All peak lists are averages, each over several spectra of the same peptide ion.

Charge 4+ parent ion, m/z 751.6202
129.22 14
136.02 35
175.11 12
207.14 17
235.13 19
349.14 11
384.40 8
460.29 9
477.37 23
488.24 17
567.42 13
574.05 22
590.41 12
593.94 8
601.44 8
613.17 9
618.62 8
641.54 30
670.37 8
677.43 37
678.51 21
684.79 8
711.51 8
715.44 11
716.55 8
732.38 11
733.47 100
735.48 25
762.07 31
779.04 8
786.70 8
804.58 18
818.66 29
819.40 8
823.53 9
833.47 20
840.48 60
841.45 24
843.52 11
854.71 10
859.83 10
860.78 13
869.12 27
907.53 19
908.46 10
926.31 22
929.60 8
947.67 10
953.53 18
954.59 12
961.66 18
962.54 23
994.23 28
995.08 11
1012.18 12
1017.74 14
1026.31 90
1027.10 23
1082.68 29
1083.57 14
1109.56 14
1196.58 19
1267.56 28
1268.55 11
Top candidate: RSM[Oxidation]GFSSTTPRPSNLTNAEIYSLQSSR
Probability: 0.99
Cleavages seen: 10 of 26
Fragment assignments: 349.14 = y3+ | 590.41 = y5+ | 677.43 = y6+ | 840.48 = y7+ | 953.53 = y8+ | 1267.56 = y11+ | 762.07 = b14++ | 818.66 = b15++ | 869.12 = b16++ | 926.31 = b17++ | 961.66 = b18++ | 1026.31 = b19++ | 460.29 = y4-NH3+ | 129.22 = a1+ | 175.11 = y1+ or y3++ | 477.37 = y4+ or y8++ | 1082.68 = y9+ or b20++ | 136.02 = Imm-Y | 678.51 = y6+ isotope | 841.45 = y7+ isotope | 954.59 = y8+ isotope | 1268.55 = y11+ isotope

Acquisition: Origin (species): Zea mays. Fragmentation was carried out by HCD. Fragment tolerance: 0.5 m/z.